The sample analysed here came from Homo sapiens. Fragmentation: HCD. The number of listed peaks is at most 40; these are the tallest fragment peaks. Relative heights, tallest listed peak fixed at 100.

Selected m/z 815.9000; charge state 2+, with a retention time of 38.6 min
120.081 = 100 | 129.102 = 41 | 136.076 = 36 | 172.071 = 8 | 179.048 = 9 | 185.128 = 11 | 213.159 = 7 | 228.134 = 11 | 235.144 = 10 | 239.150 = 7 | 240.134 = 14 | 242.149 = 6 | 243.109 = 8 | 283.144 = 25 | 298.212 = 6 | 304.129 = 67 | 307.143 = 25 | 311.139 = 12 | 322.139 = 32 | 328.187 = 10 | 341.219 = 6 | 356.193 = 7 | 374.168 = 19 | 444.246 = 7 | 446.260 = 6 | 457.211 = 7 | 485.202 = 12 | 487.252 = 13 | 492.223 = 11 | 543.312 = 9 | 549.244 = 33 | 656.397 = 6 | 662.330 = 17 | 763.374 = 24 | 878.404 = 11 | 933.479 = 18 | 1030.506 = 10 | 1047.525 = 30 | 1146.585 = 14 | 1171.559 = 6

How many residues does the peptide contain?
15 residues long.

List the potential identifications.
SSFYVNGLTLGGQKC[Carbamidomethyl] [99%]

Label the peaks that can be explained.
  179.05 y1
  307.14 y2
  492.22 y4
  549.24 y5
  662.33 y6
  763.37 y7
  933.48 y9
  1047.53 y10
  1146.59 y11
  322.14 b3
  485.20 b4
  1030.51 y10-17
  304.13 b3-18
  457.21 a4
  172.07 internal NG
  228.13 internal LGG
  243.11 internal GGQ
  283.14 internal FY-28
  311.14 internal FY
  356.19 internal LGGQ
  120.08 imm. F
  136.08 imm. Y

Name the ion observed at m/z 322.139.
m/z 322.139 is labelled b3, which refers to the first 3 residues (SSF), charge 1+.

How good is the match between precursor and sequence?
The calculated m/z is 815.8983, so the error is +2.1 ppm.

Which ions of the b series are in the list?
b3 and b4.